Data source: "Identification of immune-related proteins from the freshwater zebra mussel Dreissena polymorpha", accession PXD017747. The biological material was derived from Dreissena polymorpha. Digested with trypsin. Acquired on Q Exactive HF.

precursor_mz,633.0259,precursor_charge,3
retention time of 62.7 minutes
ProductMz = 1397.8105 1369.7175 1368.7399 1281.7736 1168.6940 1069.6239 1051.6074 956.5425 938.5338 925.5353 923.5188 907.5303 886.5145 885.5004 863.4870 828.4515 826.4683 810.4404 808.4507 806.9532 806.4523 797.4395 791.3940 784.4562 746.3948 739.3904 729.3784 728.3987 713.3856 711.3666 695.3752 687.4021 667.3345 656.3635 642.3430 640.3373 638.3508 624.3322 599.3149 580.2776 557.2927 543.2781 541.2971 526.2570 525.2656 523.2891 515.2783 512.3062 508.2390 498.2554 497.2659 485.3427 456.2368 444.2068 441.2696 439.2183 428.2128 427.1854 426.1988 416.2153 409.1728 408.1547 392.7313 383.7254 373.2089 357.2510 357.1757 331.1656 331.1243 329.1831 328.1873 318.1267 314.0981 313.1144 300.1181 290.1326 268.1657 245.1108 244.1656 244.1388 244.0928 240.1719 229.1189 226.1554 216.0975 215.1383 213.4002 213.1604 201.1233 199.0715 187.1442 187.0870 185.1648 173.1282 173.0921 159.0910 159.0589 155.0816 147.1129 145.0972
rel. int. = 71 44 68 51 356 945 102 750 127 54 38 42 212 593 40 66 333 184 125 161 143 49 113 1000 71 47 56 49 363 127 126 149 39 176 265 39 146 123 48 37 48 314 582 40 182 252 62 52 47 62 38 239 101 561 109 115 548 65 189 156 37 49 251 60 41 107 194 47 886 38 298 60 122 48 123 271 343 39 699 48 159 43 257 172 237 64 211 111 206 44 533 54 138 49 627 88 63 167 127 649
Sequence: ATISQDLVLATPSDKLPK
Assignment confidence: confident
Close rivals: -
Elemental formula: C84H145N21O28
Theoretical neutral mass: 1896.0568 Da
Precursor mass error: -0.5 ppm
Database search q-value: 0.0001
Protein: Vitellogenin domain-containing protein (DPMN_192633, A0A9D4BFA6)
Position in protein: 291-308
Neutral mass: 1896.056 Da
Residues whose order the peaks leave open: A1-T2, Q5-D6, S13-D14
Assignments:
mz,ion
145.0972,a2
147.1129,y1
155.0816,b2-H2O
173.0921,b2
173.1282,IS-CO internal
185.1648,LV-CO internal
187.1442,TI-CO internal
201.1233,IS internal
213.1604,LV internal
215.1383,TI internal
216.0975,SQ internal
226.1554,y2-H2O
229.1189,DL internal
244.0928,QD internal
244.1656,y2
268.1657,b3-H2O
300.1181,PSD internal
313.1144,SQD-H2O internal
328.1873,DLV internal
329.1831,ISQ internal
331.1243,SQD internal
357.1757,QDL internal
357.2510,y3
373.2089,b4
383.7254,y7-H2O 2+
392.7313,y7 2+
428.2128,PSDK internal
441.2696,DLVL internal
444.2068,ISQD internal
485.3427,y4
541.2971,PSDKL internal
638.3508,PSDKLP internal
687.4021,y6
711.3666,b7-H2O
729.3784,b7
784.4562,y7
797.4395,y15-H2O 2+
806.4523,y15 2+
806.9532,y15 2+ M+1
810.4404,b8-H2O
828.4515,b8
885.5004,y8
923.5188,b9-H2O
938.5338,y9-H2O
956.5425,y9
1051.6074,y10-H2O
1069.6239,y10
1168.6940,y11
1281.7736,y12